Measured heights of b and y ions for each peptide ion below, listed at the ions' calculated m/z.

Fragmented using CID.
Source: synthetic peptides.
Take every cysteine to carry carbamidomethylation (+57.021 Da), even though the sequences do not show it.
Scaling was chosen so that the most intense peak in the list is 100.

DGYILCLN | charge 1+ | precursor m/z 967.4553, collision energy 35
336.12 / 1 (b3) | 406.18 / 10 (y3) | 449.20 / 5 (b4) | 519.26 / 13 (y4) | 562.29 / 7 (b5) | 632.34 / 6 (y5) | 722.32 / 37 (b6) | 795.41 / 4 (y6)
835.40 / 100 (b7) | 852.43 / 1 (y7)

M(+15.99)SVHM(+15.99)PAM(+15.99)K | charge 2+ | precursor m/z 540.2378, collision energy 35
235.07 / 18 (b2) | 294.15 / 9 (y2) | 334.14 / 36 (b3) | 373.67 / 9 (y6++) | 462.24 / 100 (y4) | 467.18 / 36 (b8++) | 471.20 / 45 (b4) | 609.27 / 27 (y5)
618.24 / 36 (b5) | 746.33 / 45 (y6) | 786.33 / 9 (b7)

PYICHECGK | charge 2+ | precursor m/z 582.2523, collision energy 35
204.13 / 8 (y2) | 261.12 / 53 (b2) | 315.64 / 3 (y5++) | 336.15 / 2 (b5++) | 364.16 / 24 (y3) | 374.21 / 16 (b3) | 395.65 / 7 (y6++) | 400.67 / 3 (b6++)
452.19 / 20 (y7++) | 480.69 / 7 (b7++) | 493.21 / 23 (y4) | 509.20 / 19 (b8++) | 533.73 / 36 (y8++) | 534.24 / 56 (b4) | 630.27 / 32 (y5) | 671.30 / 18 (b5)
790.30 / 70 (y6) | 800.34 / 34 (b6) | 903.38 / 100 (y7) | 960.37 / 7 (b7) | 1017.39 / 12 (b8) | 1066.44 / 14 (y8)

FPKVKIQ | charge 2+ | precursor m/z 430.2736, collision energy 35
147.08 / 7 (y1) | 245.13 / 11 (b2) | 260.16 / 6 (y2) | 308.21 / 50 (y5++) | 356.74 / 100 (y6++) | 373.22 / 5 (b3) | 388.26 / 6 (y3) | 472.29 / 5 (b4)
487.32 / 23 (y4) | 600.39 / 4 (b5) | 615.42 / 34 (y5) | 712.47 / 8 (y6) | 713.47 / 11 (b6)

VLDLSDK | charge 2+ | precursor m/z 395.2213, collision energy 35
213.16 / 32 (b2) | 328.19 / 5 (b3) | 349.17 / 3 (y3) | 441.27 / 1 (b4) | 462.26 / 6 (y4) | 577.28 / 100 (y5) | 690.37 / 12 (y6)

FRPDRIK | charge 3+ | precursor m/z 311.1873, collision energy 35
130.60 / 13 (y2++) | 147.11 / 12 (y1) | 152.59 / 4 (b2++) | 208.65 / 47 (y3++) | 258.63 / 2 (b4++) | 260.20 / 3 (y2) | 266.17 / 1 (y4++) | 304.18 / 11 (b2)
336.68 / 100 (b5++) | 393.22 / 32 (b6++) | 401.23 / 8 (b3) | 416.30 / 3 (y3) | 516.26 / 22 (b4) | 531.32 / 3 (y4)

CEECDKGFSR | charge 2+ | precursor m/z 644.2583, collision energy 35
262.15 / 24 (y2) | 290.08 / 21 (b2) | 409.22 / 12 (y3) | 419.12 / 30 (b3) | 435.20 / 9 (y7++) | 466.24 / 85 (y4) | 499.72 / 36 (y8++) | 564.24 / 18 (y9++)
579.15 / 12 (b4) | 594.34 / 100 (y5) | 694.18 / 42 (b5) | 709.36 / 27 (y6) | 822.28 / 6 (b6) | 869.39 / 61 (y7) | 879.30 / 3 (b7) | 998.44 / 58 (y8)
1026.37 / 9 (b8) | 1113.40 / 6 (b9)

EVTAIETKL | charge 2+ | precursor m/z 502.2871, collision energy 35
229.12 / 9 (b2) | 260.20 / 11 (y2) | 330.17 / 2 (b3) | 361.24 / 24 (y3) | 388.23 / 14 (y7++) | 401.20 / 3 (b4) | 436.74 / 44 (b8++) | 437.77 / 12 (y8++)
490.29 / 100 (y4) | 514.29 / 6 (b5) | 603.37 / 26 (y5) | 643.33 / 6 (b6) | 674.41 / 11 (y6) | 744.38 / 8 (b7) | 775.46 / 24 (y7) | 872.47 / 25 (b8)
874.52 / 2 (y8)

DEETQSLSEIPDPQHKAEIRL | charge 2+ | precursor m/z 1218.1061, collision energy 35
401.29 / 3 (y3) | 530.33 / 2 (y4) | 601.37 / 3 (y5) | 690.26 / 1 (b6) | 729.46 / 3 (y6) | 803.34 / 2 (b7) | 866.52 / 4 (y7) | 873.48 / 2 (y15++)
890.37 / 1 (b8) | 917.93 / 2 (b16++) | 1019.42 / 3 (b9) | 1031.55 / 5 (y18++) | 1074.51 / 3 (b19++) | 1091.63 / 100 (y9) | 1096.07 / 7 (y19++) | 1132.50 / 7 (b10)
1152.56 / 5 (b20++) | 1160.59 / 18 (y20++) | 1303.71 / 30 (y11) | 1416.80 / 7 (y12) | 1545.84 / 2 (y13) | 1632.87 / 4 (y14) | 1834.85 / 2 (b16)

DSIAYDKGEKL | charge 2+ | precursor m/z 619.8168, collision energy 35
203.07 / 6 (b2) | 260.20 / 14 (y2) | 287.68 / 14 (y5++) | 316.15 / 28 (b3) | 345.20 / 5 (y6++) | 387.19 / 23 (b4) | 389.24 / 6 (y3) | 397.19 / 3 (b7++)
425.70 / 2 (b8++) | 426.73 / 8 (y7++) | 446.26 / 15 (y4) | 462.25 / 34 (y8++) | 490.22 / 6 (b9++) | 518.79 / 69 (y9++) | 550.25 / 12 (b5) | 554.27 / 60 (b10++)
562.30 / 86 (y10++) | 574.36 / 63 (y5) | 665.28 / 17 (b6) | 689.38 / 38 (y6) | 793.37 / 22 (b7) | 850.39 / 8 (b8) | 852.45 / 83 (y7) | 923.48 / 100 (y8)
979.44 / 49 (b9) | 1036.57 / 6 (y9) | 1107.53 / 9 (b10) | 1123.60 / 2 (y10)